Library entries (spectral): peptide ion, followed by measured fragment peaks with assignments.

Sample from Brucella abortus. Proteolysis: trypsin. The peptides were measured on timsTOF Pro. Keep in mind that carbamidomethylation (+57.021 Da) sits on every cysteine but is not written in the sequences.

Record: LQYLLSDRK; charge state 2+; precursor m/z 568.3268
	[242.150]=30 b2
	[272.168]=3
	[278.161]=5
	[303.215]=7 y2
	[370.176]=5
	[390.233]=3
	[405.214]=34 b3
	[408.219]=3
	[418.230]=3
	[418.244]=3 y3
	[438.738]=3
	[447.756]=6 y7(2+)
	[490.261]=21
	[494.269]=3
	[495.766]=3
	[504.236]=3
	[505.275]=41 y4
	[508.255]=3
	[518.296]=3 b4
	[519.300]=5
	[523.263]=4
	[529.799]=3
	[550.808]=14
	[593.305]=3
	[601.347]=7
	[618.357]=74 y5
	[653.296]=3
	[715.414]=3
	[731.441]=50 y6
	[749.385]=5
	[766.408]=16
	[876.504]=3 y7-H2O
	[877.439]=3
	[877.481]=4 y7-NH3
	[894.469]=4
	[894.504]=100 y7
	[1004.548]=38 y8-H2O
	[1022.565]=44 y8
	[1135.645]=66 precursor
	[1138.660]=9
How sure: 99%

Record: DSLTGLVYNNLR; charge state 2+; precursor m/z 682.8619
	[216.144]=7
	[229.117]=9
	[256.092]=7
	[295.153]=7
	[298.136]=13 b3-H2O
	[300.153]=6
	[326.175]=9
	[342.174]=11
	[343.120]=9
	[373.170]=8
	[397.211]=8
	[397.249]=7
	[402.250]=8 y3
	[411.200]=6
	[425.238]=26
	[456.206]=15 b5-H2O
	[488.218]=9
	[516.290]=21 y4
	[525.294]=11 y9(2+)
	[536.204]=8
	[559.308]=7 a6
	[569.294]=26 b6-H2O
	[587.305]=28 b6
	[618.782]=7
	[623.304]=7
	[640.376]=7
	[658.395]=11
	[679.353]=92 y5
	[686.374]=8 b7
	[723.306]=7
	[754.457]=92
	[778.420]=100 y6
	[854.527]=11
	[891.509]=17 y7
	[893.497]=9
	[948.527]=100 y8
	[951.532]=13
	[1049.573]=58 y9
	[1137.629]=6
	[1346.707]=16
How sure: 99%